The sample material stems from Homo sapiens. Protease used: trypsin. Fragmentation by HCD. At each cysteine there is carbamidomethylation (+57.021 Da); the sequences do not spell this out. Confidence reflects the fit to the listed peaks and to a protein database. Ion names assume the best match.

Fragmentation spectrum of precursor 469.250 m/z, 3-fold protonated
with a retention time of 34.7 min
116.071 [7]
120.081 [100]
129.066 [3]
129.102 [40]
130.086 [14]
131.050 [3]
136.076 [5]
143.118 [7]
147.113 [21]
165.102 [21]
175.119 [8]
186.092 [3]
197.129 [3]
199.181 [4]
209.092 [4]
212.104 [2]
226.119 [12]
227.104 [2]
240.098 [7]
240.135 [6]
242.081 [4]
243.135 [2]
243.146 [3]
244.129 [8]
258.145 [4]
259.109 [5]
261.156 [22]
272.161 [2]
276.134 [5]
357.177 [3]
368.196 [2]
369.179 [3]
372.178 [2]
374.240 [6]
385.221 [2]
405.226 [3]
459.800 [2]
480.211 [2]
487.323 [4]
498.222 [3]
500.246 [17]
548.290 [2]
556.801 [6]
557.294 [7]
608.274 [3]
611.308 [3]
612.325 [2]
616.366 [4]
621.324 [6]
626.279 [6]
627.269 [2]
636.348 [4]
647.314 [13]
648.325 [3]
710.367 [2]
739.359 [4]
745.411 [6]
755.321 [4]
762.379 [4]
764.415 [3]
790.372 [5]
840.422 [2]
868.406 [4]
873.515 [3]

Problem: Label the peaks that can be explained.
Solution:
  147.113 y1 +K
  261.156 y2 +N
  374.240 y3 +I
  487.323 y4 +L
  616.366 y5 +E
  745.411 y6 +E
  276.134 b2 +FQ
  790.372 b6
  129.102 y1-18
  130.086 y1-17
  243.146 y2-18
  244.129 y2-17
  556.801 y9-18^2+
  557.294 y9-17^2+
  259.109 b2-17
  762.379 a6
  240.135 int(EK-18)
  243.135 int(EL)
  258.145 int(EK)
  372.178 int(EEL)
  120.081 imm(F)

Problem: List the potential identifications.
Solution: FQQEKEELINK 99%

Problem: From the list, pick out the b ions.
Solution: b2 and b6.